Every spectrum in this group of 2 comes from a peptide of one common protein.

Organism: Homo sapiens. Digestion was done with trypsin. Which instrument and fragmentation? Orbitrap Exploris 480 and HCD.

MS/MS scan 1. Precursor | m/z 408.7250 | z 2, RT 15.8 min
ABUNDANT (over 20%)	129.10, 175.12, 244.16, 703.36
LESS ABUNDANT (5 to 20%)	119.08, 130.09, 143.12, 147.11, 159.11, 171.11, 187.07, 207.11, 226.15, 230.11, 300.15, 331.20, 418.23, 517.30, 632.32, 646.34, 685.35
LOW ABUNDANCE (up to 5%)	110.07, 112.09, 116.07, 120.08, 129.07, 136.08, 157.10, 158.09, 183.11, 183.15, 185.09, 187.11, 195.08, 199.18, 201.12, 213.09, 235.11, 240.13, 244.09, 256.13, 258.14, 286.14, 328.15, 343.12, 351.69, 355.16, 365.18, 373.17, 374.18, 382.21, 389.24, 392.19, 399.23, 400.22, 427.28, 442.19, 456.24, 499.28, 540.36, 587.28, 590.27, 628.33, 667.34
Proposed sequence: IGEVSSPK, confident, 99%
Ion assignments: y7+ 703.36, y2+ 244.16, y1-H2O+ 129.10, b2+ 171.11, y4+ 418.23, y5+ 517.30, int VS-CO 159.11, y1+ 147.11, y3+ 331.20, y6+ 646.34, y2-H2O+ 226.15, a2+ 143.12, y1-NH3+ 130.09, b3+ 300.15, int GE 187.07, y7-H2O+ 685.35, int GEV 286.14, y6-H2O+ 628.33, int VS 187.11, y4-H2O+ 400.22, int SP 185.09, int SP-CO 157.10, int GEVS 373.17, y5-H2O+ 499.28

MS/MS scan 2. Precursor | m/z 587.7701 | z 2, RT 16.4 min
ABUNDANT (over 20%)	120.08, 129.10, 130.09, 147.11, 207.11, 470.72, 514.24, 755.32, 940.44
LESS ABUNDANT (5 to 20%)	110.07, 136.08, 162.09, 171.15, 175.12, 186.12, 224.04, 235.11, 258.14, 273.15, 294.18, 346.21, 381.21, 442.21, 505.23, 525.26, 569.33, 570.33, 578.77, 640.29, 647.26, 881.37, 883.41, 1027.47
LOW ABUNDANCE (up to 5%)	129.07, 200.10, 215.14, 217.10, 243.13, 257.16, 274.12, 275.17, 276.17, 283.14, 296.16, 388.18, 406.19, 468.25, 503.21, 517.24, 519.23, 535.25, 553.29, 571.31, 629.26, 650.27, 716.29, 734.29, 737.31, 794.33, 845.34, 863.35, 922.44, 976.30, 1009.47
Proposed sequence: FSGKDDGSSFK, confident, 99%
Ion assignments: imm. F 120.08, y1-H2O+ 129.10, y7+ 755.32, y10++ 514.24, y1+ 147.11, a2+ 207.11, y9+ 940.44, y1-NH3+ 130.09, y9++ 470.72, y5+ 525.26, y10+ 1027.47, int GK 186.12, y6+ 640.29, y2+ 294.18, b2+ 235.11, y8++ 442.21, y8+ 883.41, b9+ 881.37, precursor-H2O++ 578.77, y3+ 381.21, y10-H2O++ 505.23, int SGK 273.15, y7-H2O+ 737.31, b9-H2O+ 863.35, b5+ 535.25, y10-H2O+ 1009.47, int SGKD 388.18, b3-H2O+ 274.12, b6+ 650.27, b8+ 794.33, y4+ 468.25, b2-H2O+ 217.10, y2-H2O+ 276.17, b5-H2O+ 517.24

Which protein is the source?
Replication factor C subunit 1 (RFC1, P35251).

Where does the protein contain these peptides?
IGEVSSPK (307-314), FSGKDDGSSFK (635-645).

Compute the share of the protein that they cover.
19 of 1148 residues covered (2%).